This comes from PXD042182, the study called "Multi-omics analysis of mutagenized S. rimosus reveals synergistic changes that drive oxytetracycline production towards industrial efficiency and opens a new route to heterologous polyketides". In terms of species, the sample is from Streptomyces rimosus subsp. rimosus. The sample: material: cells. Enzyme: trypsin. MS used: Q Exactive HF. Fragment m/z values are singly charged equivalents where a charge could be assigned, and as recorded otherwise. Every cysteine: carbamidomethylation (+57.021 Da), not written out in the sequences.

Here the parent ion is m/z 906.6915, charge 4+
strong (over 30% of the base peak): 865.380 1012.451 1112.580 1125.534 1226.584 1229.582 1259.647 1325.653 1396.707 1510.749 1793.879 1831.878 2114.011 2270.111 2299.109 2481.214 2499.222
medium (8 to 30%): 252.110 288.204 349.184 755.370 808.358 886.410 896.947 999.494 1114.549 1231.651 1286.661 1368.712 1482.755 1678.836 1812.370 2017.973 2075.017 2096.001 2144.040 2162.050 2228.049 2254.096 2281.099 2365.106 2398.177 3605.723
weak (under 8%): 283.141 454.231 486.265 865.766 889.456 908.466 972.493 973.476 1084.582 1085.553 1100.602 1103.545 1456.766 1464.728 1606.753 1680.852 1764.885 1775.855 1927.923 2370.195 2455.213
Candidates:
  SELRPGDMLLFHNPANPGAGSHVTLFGGWTDSSR [0.99]
Modified residues: none
Explained intensity: 81%
From protein: NlpC/P60 domain-containing protein (SRIMR7_26005, A0ABY3Z630)
Residues: 183-216
Organism: Streptomyces rimosus
Observed mass: 3622.737 Da
Residues the ladder does not order: S1-R4, P5-D7, P14-A15, P17-A19, G28-D31, S32-R34
Ions assigned:
349.184 → y3 +SSR
808.358 → y7
865.380 → y8 +G
1012.451 → y9 +F
1125.534 → y10 +L
1226.584 → y11 +T
1325.653 → y12 +V
1606.753 → y15 +GSH
1831.878 → y18 +PGA
2114.011 → y21 +PAN
2228.049 → y22 +N
2365.106 → y23 +H
486.265 → b4
755.370 → b7 +PGD
886.410 → b8 +M
999.494 → b9 +L
1112.580 → b10 +L
1259.647 → b11 +F
1396.707 → b12 +H
1510.749 → b13 +N
1678.836 → b15 +PA
896.947 → b16^2+ +N
2075.017 → b20
2162.050 → b21 +S
2299.109 → b22 +H
2398.177 → b23 +V
2499.222 → b24 +T
1927.923 → y19-H2O
2096.001 → y21-H2O
1775.855 → b16-NH3
2144.040 → b21-H2O
2281.099 → b22-H2O
2481.214 → b24-H2O
1084.582 → a10
1231.651 → a11
1368.712 → a12
1482.755 → a13
2370.195 → a23
1812.370 → prec^2+
252.110 → internal HN
283.141 → internal NPA